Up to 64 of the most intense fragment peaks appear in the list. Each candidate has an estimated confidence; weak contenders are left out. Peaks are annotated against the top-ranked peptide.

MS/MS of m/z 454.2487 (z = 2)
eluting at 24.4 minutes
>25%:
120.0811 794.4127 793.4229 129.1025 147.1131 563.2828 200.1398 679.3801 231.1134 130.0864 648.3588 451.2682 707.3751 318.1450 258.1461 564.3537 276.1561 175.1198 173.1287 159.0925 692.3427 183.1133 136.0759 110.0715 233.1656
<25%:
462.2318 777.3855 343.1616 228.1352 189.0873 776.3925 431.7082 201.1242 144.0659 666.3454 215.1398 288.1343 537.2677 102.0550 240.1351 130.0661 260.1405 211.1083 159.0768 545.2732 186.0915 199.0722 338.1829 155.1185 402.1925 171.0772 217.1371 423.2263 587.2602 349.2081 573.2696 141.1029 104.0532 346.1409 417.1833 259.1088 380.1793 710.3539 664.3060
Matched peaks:
  102.0550 immonium E
  120.0811 immonium F
  129.1025 y1-H2O+
  130.0864 y1-NH3+
  147.1131 y1+
  173.1287 a2+
  183.1133 b2-H2O+
  201.1242 b2+
  240.1351 b3-H2O+
  258.1461 b3+
  276.1561 y2+
  423.2263 y3+
  537.2677 y4+
  707.3751 y6+
  776.3925 y7-H2O+
  777.3855 y7-NH3+
  794.4127 y7+
Best candidate: LSGINFEK
Confidence: confident, 99%
Modifications: none; Formula: C41H66N10O13; Theoretical neutral mass: 906.4811 Da; Explained intensity: 38%; Cleavages seen: 7 of 7; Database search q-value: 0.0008
Probable co-eluting peptide: INDILYR/2 at m/z 453.76, with y1+ 175.1198, b2+ 228.1352, y2+ 338.1829, b3+ 343.1616, y3+ 451.2682, y4+ 564.3537, y5+ 679.3801, y6+ 793.4229

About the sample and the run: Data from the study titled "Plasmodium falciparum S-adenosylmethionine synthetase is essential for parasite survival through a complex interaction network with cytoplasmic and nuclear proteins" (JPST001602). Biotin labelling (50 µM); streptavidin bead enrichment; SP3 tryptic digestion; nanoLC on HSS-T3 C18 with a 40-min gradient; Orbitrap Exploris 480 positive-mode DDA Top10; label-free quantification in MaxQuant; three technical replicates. The sample: organism: Plasmodium falciparum; strain: NF54; extract: streptavidin pull-down of biotinylated proteins; method: nanoLC-MS/MS Orbitrap Exploris 480 DDA positive mode. Proteolytic enzyme: trypsin. How were the ions fragmented? By HCD.